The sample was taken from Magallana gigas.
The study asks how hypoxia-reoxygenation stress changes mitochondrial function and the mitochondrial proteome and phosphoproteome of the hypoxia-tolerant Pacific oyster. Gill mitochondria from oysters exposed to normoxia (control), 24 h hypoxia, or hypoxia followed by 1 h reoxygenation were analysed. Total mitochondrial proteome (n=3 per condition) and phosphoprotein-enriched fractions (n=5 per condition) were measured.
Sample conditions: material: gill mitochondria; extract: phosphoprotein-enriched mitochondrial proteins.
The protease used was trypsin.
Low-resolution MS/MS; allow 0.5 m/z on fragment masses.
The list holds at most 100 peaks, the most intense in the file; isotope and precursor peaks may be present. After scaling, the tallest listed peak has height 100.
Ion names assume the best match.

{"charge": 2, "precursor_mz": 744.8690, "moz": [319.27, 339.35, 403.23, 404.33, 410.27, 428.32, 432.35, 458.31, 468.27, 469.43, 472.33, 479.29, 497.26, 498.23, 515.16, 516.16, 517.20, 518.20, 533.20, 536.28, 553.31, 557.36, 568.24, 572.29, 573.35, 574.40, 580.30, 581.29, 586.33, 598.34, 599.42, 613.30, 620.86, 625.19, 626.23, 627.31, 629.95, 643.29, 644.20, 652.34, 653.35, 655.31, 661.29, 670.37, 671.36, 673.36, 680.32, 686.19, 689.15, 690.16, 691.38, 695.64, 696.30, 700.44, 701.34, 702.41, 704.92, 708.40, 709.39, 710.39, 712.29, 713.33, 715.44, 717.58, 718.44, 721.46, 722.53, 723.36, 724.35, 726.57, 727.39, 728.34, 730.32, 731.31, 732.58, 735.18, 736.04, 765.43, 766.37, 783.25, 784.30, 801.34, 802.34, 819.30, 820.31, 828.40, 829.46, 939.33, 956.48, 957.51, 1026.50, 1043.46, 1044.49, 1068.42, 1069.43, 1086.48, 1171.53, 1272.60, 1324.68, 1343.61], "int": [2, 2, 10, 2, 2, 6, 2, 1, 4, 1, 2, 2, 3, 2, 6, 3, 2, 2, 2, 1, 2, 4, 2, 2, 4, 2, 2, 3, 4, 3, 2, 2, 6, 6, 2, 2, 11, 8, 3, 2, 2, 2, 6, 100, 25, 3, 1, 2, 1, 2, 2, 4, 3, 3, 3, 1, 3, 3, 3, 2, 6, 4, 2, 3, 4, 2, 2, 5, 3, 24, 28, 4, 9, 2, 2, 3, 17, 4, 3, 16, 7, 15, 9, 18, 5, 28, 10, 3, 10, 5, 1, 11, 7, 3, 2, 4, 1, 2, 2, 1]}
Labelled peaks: 403.23 = y4, 573.35 = y6 +GL, 670.37 = y7 +P, 828.40 = y9 +SA, 956.48 = y10 +Q, 1043.46 = y11 +S, 586.33 = y12++ +Q, 629.95 = y13++ +S, 533.20 = b5, 661.29 = b6 +Q, 819.30 = b8 +SA, 1086.48 = b11 +PGL, 653.35 = y7-NH3, 723.36 = y8-H2O, 515.16 = b5-H2O, 643.29 = b6-H2O, 730.32 = b7-H2O, 801.34 = b8-H2O, 1068.42 = b11-H2O, 736.04 = prec-H2O++, 404.33 = y4 isotope, 671.36 = y7 isotope, 802.34 = b8-H2O isotope, 820.31 = b8 isotope, 829.46 = y9 isotope, 957.51 = y10 isotope, 1044.49 = y11 isotope
Best match: ETSQSQSAPGLNAAK (confidence 0.99)
Elemental formula: C60H101N19O25
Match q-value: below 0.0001
Protein: Septin-7 (CGI_10003886, K1PCA0)
Order not fixed by the main ion series: E1-T2, S7-A8, G10-L11, N12-K15